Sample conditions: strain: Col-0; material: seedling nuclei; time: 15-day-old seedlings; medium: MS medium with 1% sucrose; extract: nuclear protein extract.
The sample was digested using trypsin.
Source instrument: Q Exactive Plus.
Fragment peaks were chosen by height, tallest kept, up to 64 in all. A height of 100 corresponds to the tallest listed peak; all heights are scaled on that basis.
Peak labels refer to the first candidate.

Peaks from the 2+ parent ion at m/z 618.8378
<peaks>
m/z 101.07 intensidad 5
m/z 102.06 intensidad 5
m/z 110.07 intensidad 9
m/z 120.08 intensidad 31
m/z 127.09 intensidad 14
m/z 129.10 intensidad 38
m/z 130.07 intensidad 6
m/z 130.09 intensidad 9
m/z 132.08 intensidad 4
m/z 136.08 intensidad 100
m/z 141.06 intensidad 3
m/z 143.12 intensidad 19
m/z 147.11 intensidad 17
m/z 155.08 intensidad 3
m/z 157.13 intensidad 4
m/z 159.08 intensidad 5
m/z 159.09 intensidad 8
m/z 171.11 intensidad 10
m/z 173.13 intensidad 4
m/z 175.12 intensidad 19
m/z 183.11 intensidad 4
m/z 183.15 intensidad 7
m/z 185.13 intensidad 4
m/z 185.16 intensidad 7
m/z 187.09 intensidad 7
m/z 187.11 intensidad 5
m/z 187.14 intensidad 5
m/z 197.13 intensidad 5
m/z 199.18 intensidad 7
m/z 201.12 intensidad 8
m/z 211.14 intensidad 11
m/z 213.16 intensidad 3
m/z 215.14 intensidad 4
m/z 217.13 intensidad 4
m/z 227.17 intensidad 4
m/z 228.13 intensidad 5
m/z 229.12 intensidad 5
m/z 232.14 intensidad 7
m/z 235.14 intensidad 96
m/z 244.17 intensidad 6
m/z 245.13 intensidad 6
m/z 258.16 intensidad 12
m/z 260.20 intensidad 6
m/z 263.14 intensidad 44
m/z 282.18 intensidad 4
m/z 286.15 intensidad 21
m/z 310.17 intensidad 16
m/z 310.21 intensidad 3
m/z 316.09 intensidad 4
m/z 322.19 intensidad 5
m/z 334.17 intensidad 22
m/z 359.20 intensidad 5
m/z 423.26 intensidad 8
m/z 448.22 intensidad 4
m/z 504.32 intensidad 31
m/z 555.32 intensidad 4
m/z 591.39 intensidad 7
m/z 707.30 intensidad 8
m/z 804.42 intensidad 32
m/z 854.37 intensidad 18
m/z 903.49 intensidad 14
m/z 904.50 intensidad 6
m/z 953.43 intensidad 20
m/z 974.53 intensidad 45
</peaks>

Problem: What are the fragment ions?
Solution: {"y1+": 147.11, "y2+": 260.20, "y4+": 504.32, "y7+": 804.42, "y8+": 903.49, "y9+": 974.53, "b2+": 263.14, "b3+": 334.17, "y1-H2O+": 129.10, "y1-NH3+": 130.09, "b2-H2O+": 245.13, "a2+": 235.14, "int(VA-CO)": 143.12, "int(VA)": 171.11, "int(AVG)": 228.13, "imm. E": 102.06, "imm. F": 120.08, "imm. Y": 136.08}

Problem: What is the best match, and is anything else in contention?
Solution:
1. YVAVGNEPFLK (0.99)

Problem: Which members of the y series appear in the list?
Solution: y1, y2, y4, y7, y8 and y9.

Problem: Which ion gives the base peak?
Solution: The signal at m/z 136.08 is annotated imm. Y: the immonium ion of tyrosine.

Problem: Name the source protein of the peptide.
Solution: Glucan endo-1,3-beta-glucosidase 5 (At4g31140, Q9M088), residues 116 to 126 (not unique: other genes encoding it, 4).